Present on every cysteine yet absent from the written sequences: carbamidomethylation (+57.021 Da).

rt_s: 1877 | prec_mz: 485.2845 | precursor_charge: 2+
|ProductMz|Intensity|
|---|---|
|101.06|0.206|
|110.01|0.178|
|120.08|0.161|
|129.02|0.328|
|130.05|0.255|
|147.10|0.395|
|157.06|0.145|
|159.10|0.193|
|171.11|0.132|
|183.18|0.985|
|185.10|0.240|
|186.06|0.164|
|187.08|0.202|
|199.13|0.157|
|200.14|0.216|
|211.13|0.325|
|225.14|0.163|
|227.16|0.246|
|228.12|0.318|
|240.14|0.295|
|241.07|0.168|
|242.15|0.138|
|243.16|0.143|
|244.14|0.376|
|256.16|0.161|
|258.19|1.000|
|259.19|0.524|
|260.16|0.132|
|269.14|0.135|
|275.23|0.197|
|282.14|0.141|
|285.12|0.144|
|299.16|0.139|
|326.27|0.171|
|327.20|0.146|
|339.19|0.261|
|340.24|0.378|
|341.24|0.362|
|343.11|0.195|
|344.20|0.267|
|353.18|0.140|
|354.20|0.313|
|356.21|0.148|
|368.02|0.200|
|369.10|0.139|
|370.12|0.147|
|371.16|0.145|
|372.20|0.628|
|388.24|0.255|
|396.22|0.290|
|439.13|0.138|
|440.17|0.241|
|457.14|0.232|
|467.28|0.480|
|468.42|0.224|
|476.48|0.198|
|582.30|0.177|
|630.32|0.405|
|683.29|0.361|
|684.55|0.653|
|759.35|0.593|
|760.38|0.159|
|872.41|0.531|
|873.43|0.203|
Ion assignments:
129.02: y1-H2O
147.10: y1
183.18: a2
211.13: b2
275.23: y2
340.24: b3
388.24: y3
476.48: precursor-H2O^2
582.30: b5
630.32: y5
759.35: y6
760.38: y6 iso1
872.41: y7
873.43: y7 iso1
What it could be:
- PLELELQK (prob. 99%)
PTMs: none; Chemical formula: C44H76N10O14; Theoretical neutral mass: 968.5542 Da; Precursor error: +0.2 ppm; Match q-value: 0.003; Protein: Glucoside xylosyltransferase 1 (GXYLT1, Q4G148)

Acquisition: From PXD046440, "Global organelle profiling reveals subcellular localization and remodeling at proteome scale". The study's record names Homo sapiens and Human coronavirus OC43. Sample conditions: strain: HEK293; material: cells. The proteins had been digested by trypsin. Which instrument and fragmentation? Orbitrap Fusion Lumos and HCD. The fragment scans are low resolution (about ±0.5 m/z).